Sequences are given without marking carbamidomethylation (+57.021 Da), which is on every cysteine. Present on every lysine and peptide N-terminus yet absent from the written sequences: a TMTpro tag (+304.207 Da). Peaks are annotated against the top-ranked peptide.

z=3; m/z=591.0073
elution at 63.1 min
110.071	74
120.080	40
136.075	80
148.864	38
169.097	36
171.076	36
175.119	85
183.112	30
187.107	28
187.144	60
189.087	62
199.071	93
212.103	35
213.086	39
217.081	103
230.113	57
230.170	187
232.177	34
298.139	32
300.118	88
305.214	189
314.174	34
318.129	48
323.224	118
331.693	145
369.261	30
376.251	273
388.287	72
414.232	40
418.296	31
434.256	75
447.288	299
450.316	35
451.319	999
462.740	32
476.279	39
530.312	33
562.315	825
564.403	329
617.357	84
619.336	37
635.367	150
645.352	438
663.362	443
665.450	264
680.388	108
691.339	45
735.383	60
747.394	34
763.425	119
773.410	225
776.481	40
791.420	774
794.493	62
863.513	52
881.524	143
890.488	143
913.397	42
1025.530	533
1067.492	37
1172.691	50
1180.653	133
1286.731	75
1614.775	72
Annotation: y(1) +K at 451.32, y(2) +L at 564.40, y(3) +T at 665.45, y(4) +E at 794.49, y(5) +S at 881.52, b(1) +A at 376.25, b(2) +A at 447.29, b(3) +D at 562.32, b(4) +T at 663.36, b(5) +Q at 791.42, b(6) +V at 890.49, y(4)-H2O at 776.48, y(5)-H2O at 863.51, b(4)-H2O at 645.35, b(5)-H2O at 773.41, a(4) at 635.37, a(5) at 763.43, internal-VS-H2O at 169.10, internal-VS at 187.11, internal-DT-CO at 189.09, internal-DT-H2O at 199.07, internal-TQ-H2O at 212.10, internal-DT at 217.08, internal-TQ at 230.11, internal-SET-H2O at 300.12, internal-SET at 318.13, cleaved tag at 305.21
Top hit: AADTQVSETLK
Assignment confidence: 99%
Close rivals: none close
Modified residues: only the fixed ones
Formula: C64[13C]14H133N15[15N]4O26
Error: -1.1 ppm
Bond coverage: 10 of 10
Source protein: Stalled ribosome sensor GCN1 (Gcn1, E9PVA8)
Protein's organism: Mus musculus
Residues whose order the peaks leave open: none

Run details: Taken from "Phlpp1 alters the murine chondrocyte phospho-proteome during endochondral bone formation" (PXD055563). The specimen is from Mus musculus. Conditions of this sample: material: chondrocytes; extract: total protein (unenriched); fraction: 10. Digest: trypsin. Instrument: Orbitrap Fusion Lumos.